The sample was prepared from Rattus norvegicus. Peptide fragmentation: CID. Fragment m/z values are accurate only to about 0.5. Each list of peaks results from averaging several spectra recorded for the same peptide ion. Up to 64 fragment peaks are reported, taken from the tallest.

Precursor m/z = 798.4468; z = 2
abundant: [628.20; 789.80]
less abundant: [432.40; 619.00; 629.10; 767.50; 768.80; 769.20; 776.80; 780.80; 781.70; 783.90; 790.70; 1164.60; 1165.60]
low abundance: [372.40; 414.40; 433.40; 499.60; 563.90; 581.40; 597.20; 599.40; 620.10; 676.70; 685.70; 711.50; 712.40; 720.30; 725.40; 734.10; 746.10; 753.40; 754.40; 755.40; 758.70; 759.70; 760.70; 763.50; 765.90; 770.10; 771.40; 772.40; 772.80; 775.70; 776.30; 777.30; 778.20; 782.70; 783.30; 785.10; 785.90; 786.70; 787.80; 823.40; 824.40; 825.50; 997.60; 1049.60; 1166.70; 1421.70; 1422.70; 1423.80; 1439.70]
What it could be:
- LIDKEIISHDTRR: 99%
Molecular formula: C68H118N22O22; Calculated monoisotopic mass: 1594.8791 Da; Share of listed intensity explained: 48%; Bond coverage: 8 of 12; Taxon: Rattus norvegicus; Order not fixed by the main ion series: L1-D3, S8-H9, T11-R12
Fragment matches: 432.40 is y3 | 771.40 is y6 | 997.60 is y8 | 563.90 is y9^2+ | 628.20 is y10^2+ | 599.40 is b5 | 712.40 is b6 | 825.50 is b7 | 1049.60 is b9 | 1164.60 is b10 | 1421.70 is b12 | 753.40 is y6-H2O | 754.40 is y6-NH3 | 619.00 is y10-H2O^2+ | 581.40 is b5-H2O | 789.80 is prec-H2O^2+ | 433.40 is y3 iso1 | 1165.60 is b10 iso1 | 1422.70 is b12 iso1